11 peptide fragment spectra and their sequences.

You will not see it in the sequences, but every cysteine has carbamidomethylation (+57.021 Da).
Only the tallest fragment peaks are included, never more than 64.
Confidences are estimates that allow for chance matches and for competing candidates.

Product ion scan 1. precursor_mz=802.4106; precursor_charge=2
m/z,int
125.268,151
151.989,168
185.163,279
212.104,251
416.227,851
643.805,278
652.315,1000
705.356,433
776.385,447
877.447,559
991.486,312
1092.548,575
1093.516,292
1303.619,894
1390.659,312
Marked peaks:
ion	m/z
y_4	416.227
y_7 +STT	705.356
y_8 +A	776.385
y_9 +T	877.447
y_10 +N	991.486
y_11 +T	1092.548
y_13 +PN	1303.619
y_13++	652.315
y_14 +S	1390.659
y_13-NH3++	643.805
a_2	185.163
internal PN	212.104
Peptide call: VLSPNTNTASTTPSGR via the M+1 peak
Estimated probability: 0.99
Cleavages seen: 8 of 15
Order not fixed by the main ion series: V1-L2, P4-N5, S10-T12, P13-R16

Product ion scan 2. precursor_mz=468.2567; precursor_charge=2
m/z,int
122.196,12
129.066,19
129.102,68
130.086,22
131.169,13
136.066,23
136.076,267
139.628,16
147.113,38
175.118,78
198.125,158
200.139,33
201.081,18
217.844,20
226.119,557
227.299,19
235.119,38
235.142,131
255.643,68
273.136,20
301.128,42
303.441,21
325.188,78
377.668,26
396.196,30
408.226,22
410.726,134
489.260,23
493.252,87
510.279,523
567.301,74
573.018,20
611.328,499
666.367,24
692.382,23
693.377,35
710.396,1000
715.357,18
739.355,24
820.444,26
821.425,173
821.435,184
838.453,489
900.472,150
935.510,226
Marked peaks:
ion	m/z
y_1 +R	175.118
y_4 +PHT	510.279
y_4++	255.643
y_5 +T	611.328
y_6 +V	710.396
y_7 +Q	838.453
b_2 +PQ	226.119
b_3 +V	325.188
y_3-NH3	396.196
y_4-NH3	493.252
y_6-H2O	692.382
y_7-H2O	820.444
y_7-NH3	821.425
y_7-H2O++	410.726
b_4-H2O	408.226
a_2	198.125
prec	935.510
internal PH	235.119
Peptide call: PQVTPHTR
Estimated probability: 0.99
Cleavages seen: 5 of 7
Order not fixed by the main ion series: P5-T7

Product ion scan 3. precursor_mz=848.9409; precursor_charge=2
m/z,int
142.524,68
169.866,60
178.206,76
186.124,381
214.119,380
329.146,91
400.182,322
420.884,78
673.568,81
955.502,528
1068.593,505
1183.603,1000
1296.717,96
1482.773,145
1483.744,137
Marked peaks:
ion	m/z
y_8	955.502
y_9 +I	1068.593
y_10 +D	1183.603
y_11 +I	1296.717
y_13 +DA	1482.773
b_2 +NV	214.119
b_3 +D	329.146
b_4 +A	400.182
a_2	186.124
Peptide call: NVDAIDIGNGLYLYR via the M+1 peak
Estimated probability: 0.90
Cleavages seen: 6 of 14
Order not fixed by the main ion series: N1-V2, G8-R15

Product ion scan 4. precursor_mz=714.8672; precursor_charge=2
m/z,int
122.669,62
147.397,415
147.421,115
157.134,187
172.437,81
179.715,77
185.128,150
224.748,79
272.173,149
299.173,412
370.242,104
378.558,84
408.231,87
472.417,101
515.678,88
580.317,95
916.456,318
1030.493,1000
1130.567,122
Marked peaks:
ion	m/z
y_2 +PR	272.173
y_8	916.456
y_9 +N	1030.493
b_2 +AI	185.128
b_3 +N	299.173
a_2	157.134
Peptide call: AINVNGTDNEKPR via the M+1 peak
Estimated probability: 0.90
Cleavages seen: 5 of 12
Order not fixed by the main ion series: A1-I2, G6-K11, P12-R13

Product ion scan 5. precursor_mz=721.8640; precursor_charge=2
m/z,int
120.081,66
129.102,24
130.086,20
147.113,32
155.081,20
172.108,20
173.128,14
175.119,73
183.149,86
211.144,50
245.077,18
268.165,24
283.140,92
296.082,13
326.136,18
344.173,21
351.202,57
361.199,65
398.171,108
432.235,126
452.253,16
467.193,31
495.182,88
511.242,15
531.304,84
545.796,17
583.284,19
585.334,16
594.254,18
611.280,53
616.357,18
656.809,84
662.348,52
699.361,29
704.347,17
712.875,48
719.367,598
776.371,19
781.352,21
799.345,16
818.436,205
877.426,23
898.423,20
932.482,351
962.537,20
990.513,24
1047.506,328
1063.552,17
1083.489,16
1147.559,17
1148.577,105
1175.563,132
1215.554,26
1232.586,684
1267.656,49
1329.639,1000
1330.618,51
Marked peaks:
ion	m/z
y_1 +R	175.119
y_2 +W	361.199
y_3 +A	432.235
y_4 +V	531.304
y_5 +M	662.348
y_6 +G	719.367
y_7 +V	818.436
y_8 +N	932.482
y_9 +N(+0.98)	1047.506
y_10 +Q	1175.563
y_11 +G	1232.586
y_12 +P	1329.639
b_2 +LP	211.144
b_3 +G	268.165
y_2-NH3	344.173
y_11-NH3	1215.554
y_12-NH3++	656.809
a_2	183.149
internal PG	155.081
internal PGQ	283.140
internal PGQN(+0.98)NV	611.280
Peptide call: LPGQN(+0.98)NVGMVAWR
Estimated probability: 0.99
Cleavages seen: 12 of 12
Order not fixed by the main ion series: none

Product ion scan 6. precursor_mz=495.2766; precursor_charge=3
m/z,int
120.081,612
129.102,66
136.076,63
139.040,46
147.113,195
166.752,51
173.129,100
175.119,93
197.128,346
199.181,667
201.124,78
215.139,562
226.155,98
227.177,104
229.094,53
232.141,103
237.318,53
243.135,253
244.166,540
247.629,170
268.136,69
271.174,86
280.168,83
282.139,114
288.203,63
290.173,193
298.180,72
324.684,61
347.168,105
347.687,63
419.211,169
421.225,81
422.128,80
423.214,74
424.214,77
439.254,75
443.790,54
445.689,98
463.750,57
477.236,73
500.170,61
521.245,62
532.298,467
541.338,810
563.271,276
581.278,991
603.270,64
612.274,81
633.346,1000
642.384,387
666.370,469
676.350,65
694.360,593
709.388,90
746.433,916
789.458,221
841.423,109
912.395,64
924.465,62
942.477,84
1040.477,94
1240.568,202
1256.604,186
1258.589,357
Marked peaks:
ion	m/z
y_1 +K	147.113
y_2 +P	244.166
y_5 +PSL	541.338
y_5++	271.174
y_6 +T	642.384
y_7 +F	789.458
b_3 +ERH	423.214
b_4++ +A	247.629
b_5 +S	581.278
b_6 +I	694.360
b_6++	347.687
b_7 +F	841.423
b_7++	421.225
b_8 +T	942.477
y_1-H2O	129.102
y_2-H2O	226.155
b_2-H2O	268.136
b_5-H2O	563.271
b_5-H2O++	282.139
b_6-H2O	676.350
b_8-H2O	924.465
a_6	666.370
internal SI-CO	173.129
internal SI	201.124
internal PSL-H2O	280.168
internal PSL	298.180
immonium F	120.081
Peptide call: ERHASIFTPSLPK via the M+1 peak
Estimated probability: 0.99
Cleavages seen: 8 of 12
Order not fixed by the main ion series: E1-H3, P9-L11

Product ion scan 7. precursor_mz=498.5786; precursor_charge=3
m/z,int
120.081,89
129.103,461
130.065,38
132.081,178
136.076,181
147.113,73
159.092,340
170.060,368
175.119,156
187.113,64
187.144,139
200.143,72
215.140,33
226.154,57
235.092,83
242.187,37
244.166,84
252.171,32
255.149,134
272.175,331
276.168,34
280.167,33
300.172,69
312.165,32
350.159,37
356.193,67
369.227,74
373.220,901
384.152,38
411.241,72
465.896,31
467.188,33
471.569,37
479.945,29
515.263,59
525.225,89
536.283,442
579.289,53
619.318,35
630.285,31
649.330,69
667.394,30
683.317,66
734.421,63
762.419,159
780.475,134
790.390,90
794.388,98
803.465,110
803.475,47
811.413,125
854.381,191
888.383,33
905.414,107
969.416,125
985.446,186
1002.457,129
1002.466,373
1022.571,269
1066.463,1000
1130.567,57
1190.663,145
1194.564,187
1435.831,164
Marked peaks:
ion	m/z
y_1 +R	175.119
y_2 +T	276.168
y_3 +P	373.220
y_3++	187.113
y_4 +Y	536.283
y_5 +M(+15.99)	683.317
y_7 +GN	854.381
y_8 +N(+0.98)	969.416
y_9 +P	1066.463
y_10 +K	1194.564
b_2 +WL	300.172
b_7	811.413
y_3-NH3	356.193
y_5-CH4SO	619.318
y_7-CH4SO	790.390
y_8-CH4SO	905.414
y_9-CH4SO	1002.466
y_9-NH3++	525.225
y_10-CH4SO	1130.567
b_3-NH3	411.241
b_5-NH3++	312.165
b_7-NH3	794.388
a_2	272.175
internal KP	226.154
internal LK	242.187
internal PN(+0.98)GN	384.152
immonium Y	136.076
immonium W	159.092
Peptide call: WLKPN(+0.98)GNM(+15.99)YPTR
Estimated probability: 0.99
Cleavages seen: 9 of 11
Order not fixed by the main ion series: W1-L2, G6-N7

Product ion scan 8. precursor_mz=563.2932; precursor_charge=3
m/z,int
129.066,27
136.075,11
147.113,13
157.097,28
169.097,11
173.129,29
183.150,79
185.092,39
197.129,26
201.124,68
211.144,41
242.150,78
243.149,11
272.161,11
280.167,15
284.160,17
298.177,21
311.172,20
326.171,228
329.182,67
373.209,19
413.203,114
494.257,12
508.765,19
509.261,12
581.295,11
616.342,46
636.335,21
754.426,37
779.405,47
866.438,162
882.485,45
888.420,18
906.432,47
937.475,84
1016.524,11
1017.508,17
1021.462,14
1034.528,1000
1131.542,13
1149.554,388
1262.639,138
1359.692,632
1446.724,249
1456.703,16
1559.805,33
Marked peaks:
ion	m/z
y_1 +K	147.113
y_3 +PE	373.209
y_5 +SR	616.342
y_6 +Y	779.405
y_7 +S	866.438
y_8 +A	937.475
y_9 +P	1034.528
y_10 +D	1149.554
y_11 +L	1262.639
y_12 +P	1359.692
y_13 +S	1446.724
y_14 +L	1559.805
b_2 +GA	129.066
b_3 +L	242.150
b_4 +S	329.182
y_9-H2O	1016.524
y_9-NH3	1017.508
y_9-H2O++	508.765
y_10-H2O	1131.542
b_4-H2O	311.172
b_7-H2O	636.335
internal SP-CO	157.097
internal PA	169.097
internal LS-CO	173.129
internal PL-CO	183.150
internal SP	185.092
internal LS	201.124
internal PL	211.144
internal ALS	272.161
internal LSP-H2O	280.167
internal LSP	298.177
internal PLD	326.171
internal SPLD	413.203
internal PLDPAS	581.295
immonium Y	136.075
Peptide call: GALSPLDPASYSRPEK
Estimated probability: 0.99
Cleavages seen: 12 of 15
Order not fixed by the main ion series: G1-A2, S12-R13, P14-E15

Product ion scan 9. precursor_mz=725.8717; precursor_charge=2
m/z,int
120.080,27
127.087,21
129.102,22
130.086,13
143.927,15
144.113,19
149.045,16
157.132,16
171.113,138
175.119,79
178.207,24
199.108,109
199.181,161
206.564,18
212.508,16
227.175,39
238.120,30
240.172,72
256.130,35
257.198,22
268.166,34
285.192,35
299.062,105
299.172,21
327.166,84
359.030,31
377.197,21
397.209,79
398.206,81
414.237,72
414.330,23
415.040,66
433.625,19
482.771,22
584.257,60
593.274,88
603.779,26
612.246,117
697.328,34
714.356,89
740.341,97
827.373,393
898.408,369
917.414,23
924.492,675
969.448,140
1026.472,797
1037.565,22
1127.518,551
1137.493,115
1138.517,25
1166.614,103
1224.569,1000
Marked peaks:
ion	m/z
y_1 +R	175.119
y_3 +AM	377.197
y_5 +SE	593.274
y_6 +F	740.341
y_7 +S	827.373
y_8 +A	898.408
y_9 +A	969.448
y_10 +G	1026.472
y_11 +T	1127.518
y_12 +P	1224.569
b_2 +IL	227.175
y_12-H2O++	603.779
a_2	199.181
internal PT-CO	171.113
internal PT	199.108
internal PTG-H2O	238.120
internal PTG	256.130
internal PTGA	327.166
internal PTGAA	398.206
immonium F	120.080
Peptide call: ILPTGAASFSEAMR
Estimated probability: 0.99
Cleavages seen: 10 of 13
Order not fixed by the main ion series: S10-E11, A12-M13

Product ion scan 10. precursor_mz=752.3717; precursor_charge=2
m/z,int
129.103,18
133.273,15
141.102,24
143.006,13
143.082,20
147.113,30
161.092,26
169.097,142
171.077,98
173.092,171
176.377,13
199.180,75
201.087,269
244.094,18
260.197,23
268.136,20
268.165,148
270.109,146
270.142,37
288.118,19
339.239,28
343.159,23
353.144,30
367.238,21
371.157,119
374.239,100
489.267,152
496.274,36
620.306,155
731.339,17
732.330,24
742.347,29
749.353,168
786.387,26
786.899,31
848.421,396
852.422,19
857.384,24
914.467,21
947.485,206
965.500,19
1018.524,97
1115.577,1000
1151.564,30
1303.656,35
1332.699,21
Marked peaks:
ion	m/z
y_1 +K	147.113
y_2 +I	260.197
y_3 +N	374.239
y_4 +N(+0.98)	489.267
y_5 +M	620.306
y_6 +E	749.353
y_7 +V	848.421
y_8 +V	947.485
y_9 +A	1018.524
y_10 +P	1115.577
y_12 +ST	1303.656
b_2 +AE	201.087
b_3 +S	288.118
y_1-H2O	129.103
y_6-H2O	731.339
y_6-NH3	732.330
b_3-H2O	270.109
b_4-H2O	371.157
a_2	173.092
internal PA-CO	141.102
internal PA	169.097
internal PAV	268.165
internal N(+0.98)NI	343.159
internal PAVVE	496.274
Peptide call: AESTPAVVEMN(+0.98)NIK
Estimated probability: 0.95
Cleavages seen: 12 of 13
Order not fixed by the main ion series: A1-E2

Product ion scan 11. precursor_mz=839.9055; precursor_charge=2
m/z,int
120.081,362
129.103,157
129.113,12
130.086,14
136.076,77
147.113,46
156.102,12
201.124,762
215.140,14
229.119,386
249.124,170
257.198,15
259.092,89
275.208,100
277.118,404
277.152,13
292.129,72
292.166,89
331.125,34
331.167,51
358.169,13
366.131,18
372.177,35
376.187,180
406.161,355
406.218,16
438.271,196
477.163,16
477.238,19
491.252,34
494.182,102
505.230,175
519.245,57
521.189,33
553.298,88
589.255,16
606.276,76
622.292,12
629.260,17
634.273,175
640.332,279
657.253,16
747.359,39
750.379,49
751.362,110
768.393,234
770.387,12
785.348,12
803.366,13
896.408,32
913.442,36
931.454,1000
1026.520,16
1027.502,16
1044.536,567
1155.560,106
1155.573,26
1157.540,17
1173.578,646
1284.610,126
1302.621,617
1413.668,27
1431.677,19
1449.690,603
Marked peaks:
ion	m/z
y_1 +K	147.113
y_2 +K	275.208
y_3 +Y	438.271
y_4 +D	553.298
y_5 +S	640.332
y_6 +Q	768.393
y_7 +Y	931.454
y_8 +I	1044.536
y_9 +E	1173.578
y_10 +E	1302.621
y_11 +F	1449.690
b_2 +DI	229.119
b_3 +F	376.187
b_4 +E	505.230
b_5 +E	634.273
b_6 +I	747.359
y_1-H2O	129.103
y_1-NH3	130.086
y_2-H2O	257.198
y_6-H2O	750.379
y_6-NH3	751.362
y_7-H2O	913.442
y_8-H2O	1026.520
y_8-NH3	1027.502
y_9-H2O	1155.573
y_10-H2O	1284.610
y_11-H2O	1431.677
a_2	201.124
a_4	477.238
a_5	606.276
internal FE-CO	249.124
internal EE	259.092
internal FE	277.118
internal IY	277.152
internal YQ	292.129
internal YK	292.166
internal QSD	331.125
internal SDY	366.131
internal EEI	372.177
internal FEE	406.161
internal IFEE	519.245
immonium F	120.081
immonium Y	136.076
Peptide call: DIFEEIYQSDYKK via the M+1 peak
Estimated probability: 0.99
Cleavages seen: 11 of 12
Order not fixed by the main ion series: D1-I2

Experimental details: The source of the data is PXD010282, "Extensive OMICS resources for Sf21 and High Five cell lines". Species in the dataset: Spodoptera frugiperda and Trichoplusia ni. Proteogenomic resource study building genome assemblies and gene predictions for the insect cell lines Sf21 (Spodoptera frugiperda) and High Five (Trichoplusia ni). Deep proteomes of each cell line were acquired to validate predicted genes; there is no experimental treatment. The proteins were cleaved with trypsin. Multiply charged fragments may be listed at their singly charged m/z, since the data were charge-deconvoluted.